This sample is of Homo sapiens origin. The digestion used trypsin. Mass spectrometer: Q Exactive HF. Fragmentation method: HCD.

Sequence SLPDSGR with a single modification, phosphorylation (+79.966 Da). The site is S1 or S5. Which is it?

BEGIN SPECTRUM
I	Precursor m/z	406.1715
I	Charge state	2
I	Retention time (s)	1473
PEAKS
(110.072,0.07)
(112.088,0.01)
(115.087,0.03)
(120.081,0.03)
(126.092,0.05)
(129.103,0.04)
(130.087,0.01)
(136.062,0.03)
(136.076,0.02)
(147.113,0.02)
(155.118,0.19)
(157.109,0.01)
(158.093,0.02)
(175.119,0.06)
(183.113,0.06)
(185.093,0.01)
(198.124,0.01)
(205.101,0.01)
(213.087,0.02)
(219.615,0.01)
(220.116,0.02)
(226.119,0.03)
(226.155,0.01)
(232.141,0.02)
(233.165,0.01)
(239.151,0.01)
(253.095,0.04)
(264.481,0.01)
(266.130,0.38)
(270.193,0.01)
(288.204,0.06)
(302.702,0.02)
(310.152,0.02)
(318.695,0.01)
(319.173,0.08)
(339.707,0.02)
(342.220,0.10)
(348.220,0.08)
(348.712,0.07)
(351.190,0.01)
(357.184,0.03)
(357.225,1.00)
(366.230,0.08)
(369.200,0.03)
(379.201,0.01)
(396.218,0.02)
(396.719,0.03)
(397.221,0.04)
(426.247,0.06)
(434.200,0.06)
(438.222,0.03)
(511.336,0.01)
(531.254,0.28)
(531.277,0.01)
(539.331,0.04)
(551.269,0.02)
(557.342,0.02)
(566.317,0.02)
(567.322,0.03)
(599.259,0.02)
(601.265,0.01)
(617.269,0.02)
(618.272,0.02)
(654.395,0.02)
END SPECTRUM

The modification is placed on S1, which gives S(+79.97)LPDSGR. The ions y5++ at 266.130, y3 at 319.173 and y5 at 531.254 fit S1 and not S5.

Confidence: 99%
Peak annotations: immonium R-NH3 at 112.088, y1-H2O at 157.109, y1-NH3 at 158.093, y1 at 175.119, b2-H3PO4 at 183.113, y2 at 232.141, a2 at 253.095, y5++ at 266.130, y3 at 319.173, precursor-H3PO4++ at 357.184, y4 at 434.200, y5 at 531.254